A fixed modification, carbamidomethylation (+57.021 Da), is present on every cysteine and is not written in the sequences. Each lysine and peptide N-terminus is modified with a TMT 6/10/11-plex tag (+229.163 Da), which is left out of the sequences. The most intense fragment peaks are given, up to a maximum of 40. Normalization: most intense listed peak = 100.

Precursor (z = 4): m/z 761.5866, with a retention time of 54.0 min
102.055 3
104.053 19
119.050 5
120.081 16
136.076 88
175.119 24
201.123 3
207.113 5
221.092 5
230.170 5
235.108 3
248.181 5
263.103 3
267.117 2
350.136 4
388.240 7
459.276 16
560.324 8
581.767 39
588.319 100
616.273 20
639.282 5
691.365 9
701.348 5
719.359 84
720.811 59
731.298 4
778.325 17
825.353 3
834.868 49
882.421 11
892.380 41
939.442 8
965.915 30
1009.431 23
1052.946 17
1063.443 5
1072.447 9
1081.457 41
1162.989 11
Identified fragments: 175.12 (y1 +R), 616.27 (y4 +YYD), 731.30 (y5 +D), 581.77 (y8(2+) +FQR), 639.28 (y9(2+) +D), 720.81 (y10(2+) +Y), 778.33 (y11(2+) +D), 834.87 (y12(2+) +L), 892.38 (y13(2+) +D), 965.92 (y14(2+) +F), 1009.43 (y15(2+) +S), 1052.95 (y16(2+) +S), 1081.46 (y17(2+) +G), 1162.99 (y18(2+) +Y), 388.24 (b2 +SA), 459.28 (b3 +A), 588.32 (b4 +E), 719.36 (b5 +M), 882.42 (b6 +Y), 939.44 (b7 +G), 1072.45 (y17-H2O(2+)), 701.35 (b5-H2O), 560.32 (a4), 691.37 (a5), 207.11 (int(SF-CO)), 221.09 (int(YG)), 235.11 (int(SF)), 263.10 (int(FD)), 350.14 (int(SFD)), 102.06 (Imm-E), 104.05 (Imm-M), 120.08 (Imm-F), 136.08 (Imm-Y), 230.17 (tag ion)
Suggested sequence: SAAEMYGSSFDLDYDFQRDYYDR
Match probability: 0.99
Mass error: -0.3 ppm | Intensity explained: 97% | Taxon: Homo sapiens | Measured neutral mass: 3042.317 Da | Residues the ladder does not order: S1-A2, F16-R18, Y20-D22

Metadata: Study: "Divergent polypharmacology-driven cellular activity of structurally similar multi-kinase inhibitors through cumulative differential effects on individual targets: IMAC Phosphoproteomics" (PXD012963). Organism of origin: Homo sapiens. The sample: strain: NCI-H1155; material: cells; health: lung cancer cell line; dose: 1 µM; time: 3 h; extract: IMAC phosphopeptide enrichment; tmt channels: DMSO vehicle, foretinib, cabozantinib (duplicates each). Digestion was done with trypsin. Instrument: Q Exactive.